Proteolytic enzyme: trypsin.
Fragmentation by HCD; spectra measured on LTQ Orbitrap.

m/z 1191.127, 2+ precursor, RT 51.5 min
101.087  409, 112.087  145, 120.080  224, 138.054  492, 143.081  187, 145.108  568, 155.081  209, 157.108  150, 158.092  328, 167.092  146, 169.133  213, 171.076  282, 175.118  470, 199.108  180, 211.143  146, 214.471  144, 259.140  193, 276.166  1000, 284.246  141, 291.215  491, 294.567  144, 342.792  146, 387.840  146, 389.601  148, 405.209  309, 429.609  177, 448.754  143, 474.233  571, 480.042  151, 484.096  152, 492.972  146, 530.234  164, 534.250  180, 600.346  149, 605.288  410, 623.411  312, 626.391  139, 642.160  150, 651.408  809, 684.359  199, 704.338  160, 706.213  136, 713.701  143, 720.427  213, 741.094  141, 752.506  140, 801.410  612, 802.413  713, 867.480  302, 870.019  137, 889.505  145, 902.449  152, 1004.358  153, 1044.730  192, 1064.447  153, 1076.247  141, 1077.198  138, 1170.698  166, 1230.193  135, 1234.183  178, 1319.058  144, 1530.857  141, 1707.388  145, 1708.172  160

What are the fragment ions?
175.12 [y1] | 276.17 [y2] | 405.21 [y3] | 534.25 [y4] | 605.29 [y5] | 801.41 [y7] | 902.45 [y8] | 651.41 [b3] | 867.48 [b5] | 157.11 [y1-H2O] | 158.09 [y1-NH3] | 259.14 [y2-NH3] | 720.43 [b4-H2O] | 623.41 [a3] | 112.09 [R-NH3 immonium] | 145.11 [intact tag]

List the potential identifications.
1. (itraq4)-AYK(itraq4)SELEEQLTPVAEETR	99%